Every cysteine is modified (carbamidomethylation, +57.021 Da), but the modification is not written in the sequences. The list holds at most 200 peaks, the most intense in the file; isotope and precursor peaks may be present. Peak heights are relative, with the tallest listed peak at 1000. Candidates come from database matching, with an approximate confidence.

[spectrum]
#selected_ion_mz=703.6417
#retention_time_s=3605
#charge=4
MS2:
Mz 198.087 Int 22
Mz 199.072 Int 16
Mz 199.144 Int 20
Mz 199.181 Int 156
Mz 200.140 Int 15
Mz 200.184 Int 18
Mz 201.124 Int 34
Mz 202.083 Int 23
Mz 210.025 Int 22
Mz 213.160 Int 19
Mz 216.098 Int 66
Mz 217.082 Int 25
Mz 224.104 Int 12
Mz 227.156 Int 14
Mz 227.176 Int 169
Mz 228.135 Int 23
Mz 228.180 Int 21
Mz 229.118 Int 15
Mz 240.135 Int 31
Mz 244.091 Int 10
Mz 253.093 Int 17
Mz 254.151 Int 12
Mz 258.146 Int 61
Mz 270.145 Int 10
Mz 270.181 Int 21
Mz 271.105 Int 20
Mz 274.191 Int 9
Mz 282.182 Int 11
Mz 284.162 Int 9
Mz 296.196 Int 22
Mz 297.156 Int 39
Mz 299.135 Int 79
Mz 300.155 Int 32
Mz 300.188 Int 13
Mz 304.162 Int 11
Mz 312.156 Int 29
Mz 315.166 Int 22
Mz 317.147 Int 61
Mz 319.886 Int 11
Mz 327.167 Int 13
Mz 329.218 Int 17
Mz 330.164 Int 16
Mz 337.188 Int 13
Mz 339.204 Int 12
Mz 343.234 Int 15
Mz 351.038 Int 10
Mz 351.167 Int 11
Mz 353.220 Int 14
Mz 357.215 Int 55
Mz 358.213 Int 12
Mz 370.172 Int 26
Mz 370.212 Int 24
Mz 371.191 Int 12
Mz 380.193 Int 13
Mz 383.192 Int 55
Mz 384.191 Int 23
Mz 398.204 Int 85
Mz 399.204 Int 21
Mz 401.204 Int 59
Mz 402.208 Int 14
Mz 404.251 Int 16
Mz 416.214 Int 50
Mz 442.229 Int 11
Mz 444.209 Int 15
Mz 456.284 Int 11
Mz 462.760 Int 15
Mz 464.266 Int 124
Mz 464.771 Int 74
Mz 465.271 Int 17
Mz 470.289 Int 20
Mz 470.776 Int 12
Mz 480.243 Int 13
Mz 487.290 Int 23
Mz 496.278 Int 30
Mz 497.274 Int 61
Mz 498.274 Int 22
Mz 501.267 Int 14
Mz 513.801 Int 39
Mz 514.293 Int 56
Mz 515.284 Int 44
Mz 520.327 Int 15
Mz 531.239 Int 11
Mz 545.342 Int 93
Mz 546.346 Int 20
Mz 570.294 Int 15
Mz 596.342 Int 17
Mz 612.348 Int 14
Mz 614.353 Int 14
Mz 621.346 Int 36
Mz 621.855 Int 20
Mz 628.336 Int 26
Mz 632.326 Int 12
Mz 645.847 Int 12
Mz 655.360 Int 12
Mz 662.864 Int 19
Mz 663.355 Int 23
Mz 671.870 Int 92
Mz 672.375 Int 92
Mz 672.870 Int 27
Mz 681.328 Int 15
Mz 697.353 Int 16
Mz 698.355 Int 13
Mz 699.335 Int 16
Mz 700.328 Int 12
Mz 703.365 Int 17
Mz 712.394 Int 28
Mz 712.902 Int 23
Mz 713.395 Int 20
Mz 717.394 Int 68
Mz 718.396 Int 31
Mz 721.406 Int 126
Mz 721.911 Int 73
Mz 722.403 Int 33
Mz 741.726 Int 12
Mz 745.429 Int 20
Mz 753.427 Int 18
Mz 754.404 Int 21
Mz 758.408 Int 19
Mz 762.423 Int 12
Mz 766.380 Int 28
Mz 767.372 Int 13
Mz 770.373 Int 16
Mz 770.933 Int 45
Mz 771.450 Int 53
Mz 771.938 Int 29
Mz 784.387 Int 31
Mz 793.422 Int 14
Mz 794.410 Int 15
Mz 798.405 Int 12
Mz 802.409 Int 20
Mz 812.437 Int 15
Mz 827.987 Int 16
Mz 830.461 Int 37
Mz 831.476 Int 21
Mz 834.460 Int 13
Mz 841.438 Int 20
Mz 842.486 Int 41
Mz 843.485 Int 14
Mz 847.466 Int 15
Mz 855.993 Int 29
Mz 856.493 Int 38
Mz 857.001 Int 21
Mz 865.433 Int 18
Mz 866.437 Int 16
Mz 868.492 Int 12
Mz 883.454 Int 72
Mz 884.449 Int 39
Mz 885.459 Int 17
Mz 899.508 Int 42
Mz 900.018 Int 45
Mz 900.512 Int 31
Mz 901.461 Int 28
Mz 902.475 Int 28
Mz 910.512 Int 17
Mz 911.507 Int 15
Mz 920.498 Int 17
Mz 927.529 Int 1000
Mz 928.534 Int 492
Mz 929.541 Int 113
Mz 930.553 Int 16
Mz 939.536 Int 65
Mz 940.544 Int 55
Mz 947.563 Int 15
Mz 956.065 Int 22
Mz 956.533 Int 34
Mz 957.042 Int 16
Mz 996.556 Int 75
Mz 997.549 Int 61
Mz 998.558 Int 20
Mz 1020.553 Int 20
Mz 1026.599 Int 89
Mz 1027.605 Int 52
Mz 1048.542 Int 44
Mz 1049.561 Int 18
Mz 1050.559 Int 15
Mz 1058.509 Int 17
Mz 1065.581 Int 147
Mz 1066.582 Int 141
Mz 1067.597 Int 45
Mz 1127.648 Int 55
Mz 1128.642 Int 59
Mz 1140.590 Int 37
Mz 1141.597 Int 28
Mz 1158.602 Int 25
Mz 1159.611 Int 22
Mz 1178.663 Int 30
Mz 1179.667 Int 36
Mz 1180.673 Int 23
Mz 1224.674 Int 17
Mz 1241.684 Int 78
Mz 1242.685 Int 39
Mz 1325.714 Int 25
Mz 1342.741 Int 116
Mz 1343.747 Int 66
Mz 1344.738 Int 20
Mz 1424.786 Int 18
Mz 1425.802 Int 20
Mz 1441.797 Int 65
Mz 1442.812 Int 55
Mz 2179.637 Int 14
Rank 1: AIDTINSSVLSGLVVTNTVPLGDKIER
Est. probability: 99%
Modifications: none
Chemical formula: C122H211N33O42
Calculated mass: 2810.5389 Da
Share of listed intensity explained: 64%
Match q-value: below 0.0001
Protein: ribose-phosphate diphosphokinase (FUG_LOCUS89529, A0A2H3GYN4)
Location: 262-288
Residues the ladder does not order: A1-D3, G22-D23, K24-I25, E26-R27
Peak identities: 198.087: int(TN-H2O), 199.072: int(DT-H2O), 199.144: int(VV), 200.140: int(IN-CO), 201.124: int(LS), 202.083: int(NS), 213.160: int(VL), 216.098: int(TN), 217.082: int(DT), 228.135: int(IN), 229.118: int(ID), 240.135: int(LSG-H2O), 258.146: int(LSG), 270.181: int(GLV), 297.156: int(INS-H2O), 299.135: int(TNT-H2O), 300.155: b3, 304.162: y2, 312.156: int(IDT-H2O), 315.166: int(INS), 317.147: int(TNT), 330.164: int(IDT), 357.215: int(DKI), 383.192: b4-H2O, 401.204: b4, 402.208: b4 isotope, 416.214: int(TINS), 444.209: int(DTIN), 464.266: y8²⁺, 464.771: y8²⁺ isotope, 465.271: y8²⁺ 2nd isotope, 496.278: b5-H2O, 513.801: y9²⁺, 514.293: b5, 545.342: y4, 546.346: y4 isotope, 612.348: y11-H2O²⁺, 621.346: y11²⁺, 628.336: b6, 662.864: y12-H2O²⁺, 663.355: y12-NH3²⁺, 671.870: y12²⁺, 672.375: y12²⁺ isotope, 697.353: b7-H2O, 698.355: b7-H2O isotope, 712.394: y13-H2O²⁺, 712.902: y13-H2O²⁺ isotope, 717.394: y6, 718.396: y6 isotope, 721.406: y13²⁺, 721.911: y13²⁺ isotope, 762.423: y14-NH3²⁺, 770.933: y14²⁺, 784.387: b8-H2O, 802.409: b8, 830.461: y7, 847.466: y16-NH3²⁺, 855.993: y16²⁺, 856.493: y16²⁺ isotope, 857.001: y16²⁺ 2nd isotope, 883.454: b9-H2O, 899.508: y17²⁺, 901.461: b9, 910.512: y8-NH3, 911.507: y8-NH3 isotope, 927.529: y8, 928.534: y8 isotope, 929.541: y8 2nd isotope, 956.065: y18²⁺, 996.556: b10-H2O, 1026.599: y9, 1027.605: y9 isotope, 1127.648: y10, 1128.642: y10 isotope, 1140.590: b12-H2O, 1141.597: b12-H2O isotope, 1158.602: b12, 1159.611: b12 isotope, 1224.674: y11-NH3, 1241.684: y11, 1242.685: y11 isotope, 1325.714: y12-NH3, 1342.741: y12, 1343.747: y12 isotope, 1424.786: y13-NH3, 1425.802: y13-NH3 isotope, 1441.797: y13, 1442.812: y13 isotope

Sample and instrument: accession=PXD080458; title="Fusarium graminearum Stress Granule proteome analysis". Organism of origin: Fusarium graminearum. Sample details: extract: stress granule-enriched fraction. Proteins were proteolysed with trypsin. Mass spectrometer: Q Exactive.